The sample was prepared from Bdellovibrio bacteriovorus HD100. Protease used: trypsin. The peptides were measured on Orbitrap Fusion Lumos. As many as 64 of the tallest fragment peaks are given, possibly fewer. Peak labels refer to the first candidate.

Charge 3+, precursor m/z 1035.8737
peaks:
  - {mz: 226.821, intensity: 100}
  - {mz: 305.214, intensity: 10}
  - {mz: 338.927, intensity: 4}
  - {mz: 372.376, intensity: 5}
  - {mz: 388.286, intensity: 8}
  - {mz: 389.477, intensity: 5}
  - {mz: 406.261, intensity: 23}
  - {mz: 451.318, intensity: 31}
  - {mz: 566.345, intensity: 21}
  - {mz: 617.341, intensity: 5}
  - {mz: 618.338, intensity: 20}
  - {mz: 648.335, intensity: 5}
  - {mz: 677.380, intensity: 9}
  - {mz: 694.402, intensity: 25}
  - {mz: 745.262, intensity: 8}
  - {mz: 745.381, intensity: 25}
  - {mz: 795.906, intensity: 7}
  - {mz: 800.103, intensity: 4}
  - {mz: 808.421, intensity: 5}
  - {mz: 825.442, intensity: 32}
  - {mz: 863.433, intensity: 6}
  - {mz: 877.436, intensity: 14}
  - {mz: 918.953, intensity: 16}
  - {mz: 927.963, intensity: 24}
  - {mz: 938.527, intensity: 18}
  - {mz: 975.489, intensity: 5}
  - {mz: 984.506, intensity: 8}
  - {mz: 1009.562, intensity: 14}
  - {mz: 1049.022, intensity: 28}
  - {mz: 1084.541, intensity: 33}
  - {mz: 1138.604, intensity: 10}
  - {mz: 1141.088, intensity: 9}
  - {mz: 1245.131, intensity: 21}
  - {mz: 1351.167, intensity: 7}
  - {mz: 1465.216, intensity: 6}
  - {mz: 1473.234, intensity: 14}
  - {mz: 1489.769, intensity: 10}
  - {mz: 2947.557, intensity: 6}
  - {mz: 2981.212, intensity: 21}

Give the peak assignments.
451.318 y1, 566.345 y2, 694.402 y3, 825.442 y4, 938.527 y5, 1009.562 y6, 1138.604 y7, 406.261 b1, 618.338 b3, 745.381 b11++, 795.906 b12++, 877.436 b13++, 927.963 b14++, 984.506 b15++, 1049.022 b16++, 1084.541 b17++, 1141.088 b18++, 677.380 y3-NH3, 808.421 y4-NH3, 617.341 y8-H2O++, 918.953 b14-H2O++, 975.489 b15-H2O++, 305.214 tag ion

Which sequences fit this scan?
[+304.2071]-TPDERFPGAVDTYTIEALMQDK[+304.2071] (99%)

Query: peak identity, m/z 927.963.
At m/z 927.963 the ion is b14++, which denotes the first 14 residues (TPDERFPGAVDTYT), charge 2+.

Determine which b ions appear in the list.
b1, b3, b11, b12, b13, b14, b15, b16, b17 and b18.

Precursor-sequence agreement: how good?
The deviation from the calculated m/z of 1035.8735 is +0.2 ppm.

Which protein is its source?
Proline--tRNA ligase (proS, Q6MIW2), residues 211 to 232.